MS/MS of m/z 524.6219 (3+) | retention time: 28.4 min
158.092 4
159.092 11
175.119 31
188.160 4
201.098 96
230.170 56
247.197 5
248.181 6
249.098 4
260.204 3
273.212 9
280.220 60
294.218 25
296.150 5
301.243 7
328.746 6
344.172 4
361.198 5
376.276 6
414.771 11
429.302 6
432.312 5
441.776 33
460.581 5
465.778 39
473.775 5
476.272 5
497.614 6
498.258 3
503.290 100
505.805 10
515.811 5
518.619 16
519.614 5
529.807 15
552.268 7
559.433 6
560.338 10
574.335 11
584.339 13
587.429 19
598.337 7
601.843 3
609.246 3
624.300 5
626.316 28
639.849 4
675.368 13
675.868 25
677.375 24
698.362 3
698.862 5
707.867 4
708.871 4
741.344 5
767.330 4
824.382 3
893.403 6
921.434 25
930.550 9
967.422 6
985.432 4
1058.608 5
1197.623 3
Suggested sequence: [TMT6plex]-K[TMT6plex]PM[Oxidation]DQHWR
Probability correct: 99%
Also possible: none
Chemical formula: C64[13C]8H112N18[15N]2O17S
Theoretical neutral mass: 1570.8444 Da
Precursor mass error: -0.3 ppm
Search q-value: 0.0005
Protein: Succinate dehydrogenase [ubiquinone] flavoprotein subunit, mitochondrial (SdhA, Q94523)
Precursor neutral mass: 1570.844 Da
Order taken from the database: P2-M3
Ions assigned:
158.092,y(1)-NH3
159.092,imm(W)
175.119,y(1)
230.170,whole tag
294.218,b(1)++
344.172,y(2)-NH3
361.198,y(2)
473.775,b(4)++
498.258,y(3)
503.290,parent-CH4SO+++
518.619,parent-H2O+++
559.433,a(1)
587.429,b(1)
626.316,y(4)
741.344,y(5)
824.382,y(6)-CH4SO
921.434,y(7)-CH4SO
967.422,y(7)-H2O
985.432,y(7)

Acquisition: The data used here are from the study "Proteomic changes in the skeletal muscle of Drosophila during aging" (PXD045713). Sample species: Drosophila melanogaster. Proteins were subjected to digestion with trypsin. The peptide ions were fragmented by HCD; the mass spectrometer was Orbitrap Fusion.